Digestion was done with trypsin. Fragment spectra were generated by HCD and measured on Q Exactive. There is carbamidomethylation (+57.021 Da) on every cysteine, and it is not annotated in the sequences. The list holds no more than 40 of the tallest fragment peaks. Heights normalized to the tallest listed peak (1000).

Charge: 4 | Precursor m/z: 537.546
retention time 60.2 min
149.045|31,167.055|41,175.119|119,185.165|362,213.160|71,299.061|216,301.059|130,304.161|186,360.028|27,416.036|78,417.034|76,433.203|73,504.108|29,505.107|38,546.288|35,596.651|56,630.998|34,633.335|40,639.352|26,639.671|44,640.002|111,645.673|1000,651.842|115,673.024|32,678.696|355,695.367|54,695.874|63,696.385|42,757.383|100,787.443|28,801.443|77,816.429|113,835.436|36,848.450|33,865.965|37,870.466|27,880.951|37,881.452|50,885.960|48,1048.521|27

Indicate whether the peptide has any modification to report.
None to report.

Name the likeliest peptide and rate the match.
LVFTVREFRELPNIEER, firm

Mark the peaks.
175.12	y(1)
304.16	y(2)
433.20	y(3)
546.29	y(4)
757.38	y(6)
870.47	y(7)
651.84	y(10)^2
596.65	y(14)^3
645.67	y(15)^3
678.70	y(16)^3
213.16	b(2)
639.35	b(10)^2
801.44	b(13)^2
835.44	y(13)-17^2
885.96	y(14)-17^2
185.17	a(2)

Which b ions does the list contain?
b2, b10 and b13.

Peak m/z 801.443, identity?
You are looking at b(13)^2 at m/z 801.443, which corresponds to the first 13 residues (LVFTVREFRELPN), charge 2+.

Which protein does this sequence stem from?
Collagen alpha-3(VI) chain (COL6A3, P12111), residues 1592 to 1608.